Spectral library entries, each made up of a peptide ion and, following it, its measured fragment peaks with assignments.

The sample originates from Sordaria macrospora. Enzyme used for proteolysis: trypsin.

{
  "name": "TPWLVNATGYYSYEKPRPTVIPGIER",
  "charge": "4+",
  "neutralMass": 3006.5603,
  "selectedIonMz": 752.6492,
  "mz": [272.1741, 284.1412, 300.1178, 302.0967, 357.2488, 373.1695, 385.1866, 389.1292, 458.2974, 458.7785, 472.1669, 490.1772, 498.2730, 553.2249, 561.2474, 571.2346, 571.3229, 589.2440, 605.3654, 804.7461, 898.5416, 916.5486, 1015.6172, 1113.5808, 1130.6462, 1149.5990, 1187.6670, 1234.7292, 1256.1471, 1316.7100, 1362.8167, 1491.8635, 1654.9209, 1741.9546, 1905.0121, 2068.0745, 2125.0996, 2296.1909, 2411.2148, 2510.2905],
  "intensity": [46, 31, 61, 38, 113, 33, 42, 38, 56, 40, 66, 73, 48, 42, 41, 71, 57, 69, 35, 52, 34, 999, 120, 74, 63, 36, 232, 64, 29, 115, 108, 94, 118, 410, 343, 77, 344, 54, 110, 127],
  "annotation": ["", "", "", "", "", "", "b3", "", "", "", "", "", "b4", "", "", "", "y5", "", "", "", "", "", "", "y19^2", "", "", "", "y11", "", "", "y12", "y13", "y14", "y15", "y16", "y17", "y18", "", "y21", "y22"]
}
Probability correct: 0.99

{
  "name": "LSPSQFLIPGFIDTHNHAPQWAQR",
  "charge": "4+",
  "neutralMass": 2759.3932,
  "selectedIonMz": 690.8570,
  "mz": [201.1237, 261.1604, 295.1400, 302.1498, 313.1509, 385.2563, 432.2253, 460.2192, 530.2619, 545.3093, 545.7581, 560.2942, 573.3019, 600.3468, 660.3360, 686.3907, 699.4164, 755.4142, 768.3754, 773.4186, 785.4061, 800.4651, 856.4485, 938.9476, 991.4758, 993.4969, 1019.4667, 1062.5090, 1090.5055, 1107.5414, 1157.4343, 1345.6499, 1460.6807, 1573.7709, 1720.8356, 1760.8303, 1777.8492, 1856.8899, 1874.9019, 1987.9937],
  "intensity": [41, 23, 35, 31, 62, 39, 25, 81, 37, 34, 37, 35, 123, 96, 61, 47, 49, 25, 31, 51, 341, 67, 87, 48, 31, 86, 62, 31, 81, 57, 57, 106, 70, 86, 39, 31, 137, 120, 999, 36],
  "annotation": ["b2", "int FL", "int PSQ-18", "int PGF", "int PSQ", "", "", "int PSQF", "int PGFID", "", "y9-17^2", "y4", "int PSQFL", "", "b6", "int PSQFLI", "", "b7-18", "y6-17", "b7", "y6", "", "y7", "", "", "y8", "", "", "y9-17", "y9", "", "y11", "y12", "y13", "y14", "y15-17", "y15", "y16-18", "y16", "y17"]
}
Probability correct: 0.99

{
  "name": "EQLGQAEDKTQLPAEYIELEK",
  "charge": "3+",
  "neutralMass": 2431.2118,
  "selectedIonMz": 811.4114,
  "mz": [169.0929, 197.1616, 212.1020, 230.1132, 240.0974, 241.0783, 258.1091, 298.1392, 299.1712, 301.8001, 325.1871, 353.1813, 389.2388, 410.2047, 461.2017, 518.2808, 609.2968, 631.3715, 703.3303, 786.3965, 794.4275, 816.4080, 858.3924, 923.4703, 945.4493, 971.4772, 994.5090, 1031.5068, 1032.0295, 1082.4985, 1083.5154, 1084.5500, 1088.5555, 1091.5618, 1204.6577, 1210.5724, 1228.5667, 1341.6670, 1433.7224, 1434.7402],
  "intensity": [43, 26, 33, 33, 184, 34, 159, 58, 40, 25, 42, 100, 47, 35, 63, 67, 63, 44, 82, 52, 99, 50, 27, 113, 55, 89, 140, 28, 62, 40, 25, 41, 44, 999, 94, 92, 40, 31, 26, 28],
  "annotation": ["", "", "", "a2", "b2-18", "b2-17", "b2", "int PAE", "int QLG", "", "", "b3-18", "y3", "b4-18", "int PAEY", "y4", "b6-18", "y5", "int PAEYIE", "", "y6", "", "", "y7", "", "", "y8", "y18^2", "", "b10-18", "", "", "", "y9", "y10", "b11-18", "b11", "b12", "", ""]
}
Probability correct: 0.99

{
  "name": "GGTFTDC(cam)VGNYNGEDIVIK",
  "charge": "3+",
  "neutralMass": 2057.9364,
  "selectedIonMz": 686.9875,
  "mz": [147.1077, 170.0930, 198.0865, 216.0977, 221.1278, 250.1182, 260.1054, 260.1969, 276.0649, 278.1131, 284.1240, 317.1594, 328.1878, 343.1346, 345.1567, 359.2657, 377.1118, 415.1811, 428.1939, 446.2012, 463.2141, 472.3485, 497.2349, 514.2490, 561.2246, 587.3723, 716.4146, 721.2614, 773.4406, 820.3245, 853.4437, 870.4561, 887.4849, 992.3726, 1033.5161, 1050.5406, 1204.5806, 1205.5641, 1221.6191, 1222.6106],
  "intensity": [252, 121, 85, 195, 100, 91, 79, 347, 113, 114, 104, 215, 81, 117, 69, 267, 74, 103, 71, 107, 134, 202, 138, 99, 93, 300, 159, 273, 999, 175, 73, 291, 833, 84, 226, 218, 113, 155, 181, 224],
  "annotation": ["", "", "b3-18", "b3", "", "int NY-28", "int C(cam)V", "y2", "int DC(cam)", "int NY", "", "", "int DIV", "", "b4-18", "y3", "int TDC(cam)", "int GEDI", "", "b5-18", "", "y4", "", "", "b6-18", "y5", "y6", "b7-18", "y7", "b8-18", "", "y8-17", "y8", "b10-17", "y9-17", "y9", "y11-17", "", "y11", ""]
}
Probability correct: 0.99

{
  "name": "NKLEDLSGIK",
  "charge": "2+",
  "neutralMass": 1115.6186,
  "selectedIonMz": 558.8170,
  "mz": [84.0811, 86.0967, 101.0711, 129.1024, 130.0860, 143.1177, 147.1125, 184.1078, 187.1439, 198.1235, 209.0919, 215.1389, 225.1348, 226.1182, 243.1449, 252.1705, 317.2177, 321.1924, 338.2179, 339.2023, 356.2282, 404.2501, 501.7941, 506.7867, 517.3342, 532.7831, 541.2951, 550.3036, 615.2944, 632.3614, 732.3682, 743.3953, 753.3714, 761.4039, 838.3569, 840.4005, 856.4720, 857.4330, 874.4869, 875.4755],
  "intensity": [203, 217, 44, 599, 105, 47, 210, 130, 197, 118, 406, 64, 81, 347, 223, 46, 78, 81, 85, 93, 182, 106, 134, 219, 183, 45, 34, 149, 60, 153, 32, 72, 37, 637, 33, 32, 40, 47, 999, 48],
  "annotation": ["immonium K-17", "immonium L/I", "", "y1-18", "y1-17", "", "y1", "", "", "", "", "", "b2-18", "b2-17", "b2", "", "y3", "", "b3-18", "b3-17", "b3", "y4", "y9^2", "", "y5", "", "", "parent-17^2", "", "y6", "", "y7-18", "", "y7", "", "b8-17", "y8-18", "b8", "y8", ""]
}
Probability correct: 0.99